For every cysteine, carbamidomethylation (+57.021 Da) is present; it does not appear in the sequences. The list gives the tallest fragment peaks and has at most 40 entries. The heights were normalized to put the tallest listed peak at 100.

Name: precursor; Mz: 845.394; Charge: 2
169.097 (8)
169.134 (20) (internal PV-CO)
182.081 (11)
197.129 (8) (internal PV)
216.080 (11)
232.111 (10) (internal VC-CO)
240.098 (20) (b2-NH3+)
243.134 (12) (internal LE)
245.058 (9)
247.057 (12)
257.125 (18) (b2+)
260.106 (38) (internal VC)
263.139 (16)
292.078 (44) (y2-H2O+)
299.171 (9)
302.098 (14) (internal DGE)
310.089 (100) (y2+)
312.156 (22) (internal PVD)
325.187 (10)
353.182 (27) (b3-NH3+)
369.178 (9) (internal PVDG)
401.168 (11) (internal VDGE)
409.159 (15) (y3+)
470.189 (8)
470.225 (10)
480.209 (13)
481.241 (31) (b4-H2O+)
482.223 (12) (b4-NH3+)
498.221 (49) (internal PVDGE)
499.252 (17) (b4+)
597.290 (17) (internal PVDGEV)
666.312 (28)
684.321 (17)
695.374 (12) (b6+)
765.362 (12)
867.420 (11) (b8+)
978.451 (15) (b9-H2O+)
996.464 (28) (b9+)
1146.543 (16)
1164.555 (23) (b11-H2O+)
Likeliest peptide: QQLEPVDGEVSVVCM - 0.99
Formula: C70H116N18O26S2
Intensity explained: 75%
Backbone bonds with an ion: 7 of 14
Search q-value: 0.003
Protein's organism: Caenorhabditis elegans
Measured neutral mass: 1688.773 Da
Termini: one end was not made by the enzyme

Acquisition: Origin (species): Caenorhabditis elegans. Recorded for this sample: strain: syp-4::ha(ie29); gfp::cosa-1(meIs8); genotype: HA-tagged SYP-4, GFP-tagged COSA-1; material: meiotic nuclei from germline; time: young adult (48 hours after L1); medium: peptone-enriched nematode growth medium with E. coli OP50; treatment: bait: anti-HA antibody (SYP-4::HA); extract: anti-HA immunoprecipitation, in-gel digestion. The protein sample was treated with chymotrypsin for digestion.